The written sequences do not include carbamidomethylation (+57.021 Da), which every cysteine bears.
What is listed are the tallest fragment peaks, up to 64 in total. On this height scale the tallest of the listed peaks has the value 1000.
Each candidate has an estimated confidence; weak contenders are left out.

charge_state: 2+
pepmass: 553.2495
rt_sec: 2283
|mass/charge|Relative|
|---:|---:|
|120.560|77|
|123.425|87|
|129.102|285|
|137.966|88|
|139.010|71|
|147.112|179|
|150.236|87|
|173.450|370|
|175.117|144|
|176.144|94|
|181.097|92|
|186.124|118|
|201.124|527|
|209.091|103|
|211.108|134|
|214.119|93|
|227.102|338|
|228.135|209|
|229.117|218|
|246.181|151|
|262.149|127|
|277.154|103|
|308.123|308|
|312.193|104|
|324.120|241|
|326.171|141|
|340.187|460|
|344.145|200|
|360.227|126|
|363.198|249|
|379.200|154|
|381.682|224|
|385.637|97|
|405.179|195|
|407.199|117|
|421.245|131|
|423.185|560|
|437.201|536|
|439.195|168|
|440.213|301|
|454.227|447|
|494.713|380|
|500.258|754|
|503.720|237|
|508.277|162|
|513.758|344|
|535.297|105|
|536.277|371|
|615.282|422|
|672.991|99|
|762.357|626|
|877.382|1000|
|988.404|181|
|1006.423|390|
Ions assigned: 175.117 (y(1) +R), 262.149 (y(2) +S), 363.198 (y(3) +T), 500.258 (y(4) +H), 615.282 (y(5) +D), 762.357 (y(6) +F), 381.682 (y(6)²⁺), 877.382 (y(7) +D), 439.195 (y(7)²⁺), 1006.423 (y(8) +E), 503.720 (y(8)²⁺), 229.117 (b(2) +VE), 344.145 (b(3) +D), 988.404 (y(8)-H2O), 494.713 (y(8)-H2O²⁺), 211.108 (b(2)-H2O), 201.124 (a(2))
ID: VEDFDHTSR - near certain
Modifications: none; Precursor error: +0.8 ppm; Share of listed intensity explained: 44%; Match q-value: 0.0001; Species: Homo sapiens; Neutral mass: 1104.484 Da; Order not shown by the fragments: none

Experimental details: The sample was obtained from Homo sapiens. The sample: strain: HEK293T; material: cells; genotype: 3x-FLAG empty vector; treatment: anti-FLAG pull-down; extract: anti-FLAG immunoprecipitation. Enzyme: trypsin. Mass spectrometer Orbitrap Fusion, fragmentation HCD.